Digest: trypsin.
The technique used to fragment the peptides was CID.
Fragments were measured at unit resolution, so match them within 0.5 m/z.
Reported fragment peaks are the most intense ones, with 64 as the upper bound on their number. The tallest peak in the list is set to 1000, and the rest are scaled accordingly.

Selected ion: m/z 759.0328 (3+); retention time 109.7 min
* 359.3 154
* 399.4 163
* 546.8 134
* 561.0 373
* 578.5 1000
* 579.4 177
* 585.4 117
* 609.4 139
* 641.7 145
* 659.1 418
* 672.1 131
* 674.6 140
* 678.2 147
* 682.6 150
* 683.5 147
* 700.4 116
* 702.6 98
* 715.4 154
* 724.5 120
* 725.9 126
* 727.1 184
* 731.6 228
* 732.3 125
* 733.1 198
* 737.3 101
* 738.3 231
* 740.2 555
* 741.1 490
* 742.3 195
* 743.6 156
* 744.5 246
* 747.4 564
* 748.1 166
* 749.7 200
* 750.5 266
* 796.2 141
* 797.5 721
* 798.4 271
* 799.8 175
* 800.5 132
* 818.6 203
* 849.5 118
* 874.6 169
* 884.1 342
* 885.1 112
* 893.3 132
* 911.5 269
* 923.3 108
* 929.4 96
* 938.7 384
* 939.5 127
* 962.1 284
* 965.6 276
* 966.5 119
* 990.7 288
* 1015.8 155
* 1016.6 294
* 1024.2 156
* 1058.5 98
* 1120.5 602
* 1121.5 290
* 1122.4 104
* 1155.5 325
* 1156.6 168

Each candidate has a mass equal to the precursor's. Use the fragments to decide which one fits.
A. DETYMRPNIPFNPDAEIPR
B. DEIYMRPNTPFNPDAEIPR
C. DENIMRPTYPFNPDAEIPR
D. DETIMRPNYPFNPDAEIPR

Selected: A, DETYMRPNIPFNPDAEIPR.

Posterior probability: 0.99
What each peak is:
- y10(2+), 578.5
- y7, 797.5
- b9, 1120.5
- b12(2+), 740.2
- b9(2+), 561.0
- y15(2+), 884.1
- y10, 1155.5
- b9 M+1, 1121.5
- y16(2+), 965.6
- y7 M+1, 798.4
- y8, 911.5
- y14(2+), 818.6
- y10 M+1, 1156.6
- b6, 796.2
- b10(2+), 609.4
- b7, 893.3
- y5, 585.4
- y6, 700.4
- y9, 1058.5